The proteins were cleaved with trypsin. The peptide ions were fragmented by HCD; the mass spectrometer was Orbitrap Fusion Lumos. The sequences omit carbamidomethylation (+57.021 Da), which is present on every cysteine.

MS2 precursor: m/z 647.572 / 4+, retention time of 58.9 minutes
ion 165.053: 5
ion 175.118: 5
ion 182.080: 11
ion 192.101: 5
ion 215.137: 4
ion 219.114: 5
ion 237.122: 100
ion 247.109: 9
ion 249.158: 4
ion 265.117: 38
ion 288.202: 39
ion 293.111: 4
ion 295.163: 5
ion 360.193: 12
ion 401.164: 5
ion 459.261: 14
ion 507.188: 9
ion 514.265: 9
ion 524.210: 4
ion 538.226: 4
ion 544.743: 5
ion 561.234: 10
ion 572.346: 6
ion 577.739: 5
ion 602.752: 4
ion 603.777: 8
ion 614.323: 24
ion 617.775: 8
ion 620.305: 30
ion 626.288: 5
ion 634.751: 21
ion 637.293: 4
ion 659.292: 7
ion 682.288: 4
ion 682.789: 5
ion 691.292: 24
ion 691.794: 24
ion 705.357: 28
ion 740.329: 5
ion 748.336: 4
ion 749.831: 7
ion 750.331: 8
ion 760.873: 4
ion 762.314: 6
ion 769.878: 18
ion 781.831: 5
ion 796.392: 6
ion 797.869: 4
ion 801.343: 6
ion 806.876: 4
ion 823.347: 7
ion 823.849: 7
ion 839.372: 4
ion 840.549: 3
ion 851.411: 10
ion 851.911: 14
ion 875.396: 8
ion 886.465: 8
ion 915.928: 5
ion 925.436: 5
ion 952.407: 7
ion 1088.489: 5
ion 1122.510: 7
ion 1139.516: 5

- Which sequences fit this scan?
  M(ox)VLVLGQEYEGLPDAARDPNDLR
Match confidence: confident

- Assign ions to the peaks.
  175.118	y1
288.202	y2
614.323	y5
514.265	y9^2
620.305	y11^2
705.357	y13^2
769.878	y14^2
851.411	y15^2
915.928	y16^2
247.109	b2
360.193	b3
459.261	b4
572.346	b5
886.465	b8
760.873	y14-H2O^2
219.114	a2
626.288	internal PDAARD
851.911	y15^2 iso1

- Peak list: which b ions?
  b2, b3, b4, b5 and b8.